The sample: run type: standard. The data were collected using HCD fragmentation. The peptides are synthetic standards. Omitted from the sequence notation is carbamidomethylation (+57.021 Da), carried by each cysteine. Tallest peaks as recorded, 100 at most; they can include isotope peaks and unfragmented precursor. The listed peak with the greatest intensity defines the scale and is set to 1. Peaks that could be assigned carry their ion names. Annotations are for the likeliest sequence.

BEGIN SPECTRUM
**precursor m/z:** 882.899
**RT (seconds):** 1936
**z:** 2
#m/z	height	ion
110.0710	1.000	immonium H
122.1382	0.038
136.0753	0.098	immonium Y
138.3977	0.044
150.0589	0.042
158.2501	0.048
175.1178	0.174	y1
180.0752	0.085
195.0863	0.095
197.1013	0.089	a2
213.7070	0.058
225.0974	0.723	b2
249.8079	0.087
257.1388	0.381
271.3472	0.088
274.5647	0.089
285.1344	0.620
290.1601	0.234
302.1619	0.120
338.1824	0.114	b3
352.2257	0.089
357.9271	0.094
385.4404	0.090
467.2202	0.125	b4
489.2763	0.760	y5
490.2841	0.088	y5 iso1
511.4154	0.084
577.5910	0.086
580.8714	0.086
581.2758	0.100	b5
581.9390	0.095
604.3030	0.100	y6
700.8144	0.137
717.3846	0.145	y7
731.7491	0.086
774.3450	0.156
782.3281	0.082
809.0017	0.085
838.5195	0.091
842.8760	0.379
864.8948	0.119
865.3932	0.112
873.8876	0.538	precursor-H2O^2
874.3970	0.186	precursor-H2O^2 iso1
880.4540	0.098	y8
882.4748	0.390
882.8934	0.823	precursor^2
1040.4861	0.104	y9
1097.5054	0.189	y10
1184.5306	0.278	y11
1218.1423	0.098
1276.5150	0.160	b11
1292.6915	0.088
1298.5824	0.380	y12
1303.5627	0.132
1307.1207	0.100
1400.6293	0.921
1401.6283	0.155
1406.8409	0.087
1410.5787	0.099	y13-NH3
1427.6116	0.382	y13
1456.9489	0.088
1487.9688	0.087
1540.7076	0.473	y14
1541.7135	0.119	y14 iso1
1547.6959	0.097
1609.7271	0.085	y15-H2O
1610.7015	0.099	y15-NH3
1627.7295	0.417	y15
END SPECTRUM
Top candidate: HSLENSGCYLDSGLGR
P(correct): 0.99
Runners-up: none
Mods: only the fixed ones | Formula: C72H113N23O27S